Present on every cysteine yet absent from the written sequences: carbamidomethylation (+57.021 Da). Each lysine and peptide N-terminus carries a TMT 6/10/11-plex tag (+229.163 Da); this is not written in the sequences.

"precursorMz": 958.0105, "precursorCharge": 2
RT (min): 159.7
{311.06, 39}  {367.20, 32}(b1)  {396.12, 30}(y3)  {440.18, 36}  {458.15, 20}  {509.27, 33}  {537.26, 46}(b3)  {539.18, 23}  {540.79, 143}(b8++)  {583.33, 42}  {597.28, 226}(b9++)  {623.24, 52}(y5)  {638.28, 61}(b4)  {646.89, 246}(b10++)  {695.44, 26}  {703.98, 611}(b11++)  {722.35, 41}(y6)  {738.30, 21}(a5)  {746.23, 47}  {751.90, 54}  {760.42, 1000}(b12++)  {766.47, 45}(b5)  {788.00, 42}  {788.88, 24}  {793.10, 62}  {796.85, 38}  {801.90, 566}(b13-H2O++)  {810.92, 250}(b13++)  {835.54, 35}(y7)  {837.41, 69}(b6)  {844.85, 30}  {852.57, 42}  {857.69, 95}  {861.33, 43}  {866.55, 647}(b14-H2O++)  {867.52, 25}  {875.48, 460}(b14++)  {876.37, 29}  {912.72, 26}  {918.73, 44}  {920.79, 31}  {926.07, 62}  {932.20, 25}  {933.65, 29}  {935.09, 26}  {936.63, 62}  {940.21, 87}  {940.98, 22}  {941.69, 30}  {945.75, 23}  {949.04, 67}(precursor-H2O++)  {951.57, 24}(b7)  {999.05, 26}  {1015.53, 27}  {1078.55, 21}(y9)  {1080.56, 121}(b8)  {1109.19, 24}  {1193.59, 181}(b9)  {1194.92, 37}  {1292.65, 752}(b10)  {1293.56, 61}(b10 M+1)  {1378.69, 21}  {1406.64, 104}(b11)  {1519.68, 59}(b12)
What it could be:
#1 HGITQANELVNLTEF (prob. 99%)
Mods: only the fixed ones
Elemental formula: C82[13C]4H136N21[15N]O27
Calculated monoisotopic mass: 1914.0050 Da
Share of listed intensity explained: 82%
Bonds covered: 13 of 14
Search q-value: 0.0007
Protein match: Exportin-2 (CSE1L, P55060)
Location: 446-460
Taxon: Homo sapiens
Cleavage: one end was not made by the enzyme

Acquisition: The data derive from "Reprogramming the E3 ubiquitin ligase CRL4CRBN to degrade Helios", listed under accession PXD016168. Source organism: Homo sapiens. Sample conditions: run type: fraction series; strain: Jurkat; material: cells; health: T-cell acute lymphoblastic leukemia cell line; time: 4 hours; tmt channels: vehicle (DMSO) x3, ALV1 1 µM, ALV2 1 µM; fraction: 6. Peptides were generated by digestion with trypsin. Instrument: Orbitrap Fusion Lumos, CID. Low-resolution MS/MS; allow 0.5 m/z on fragment masses.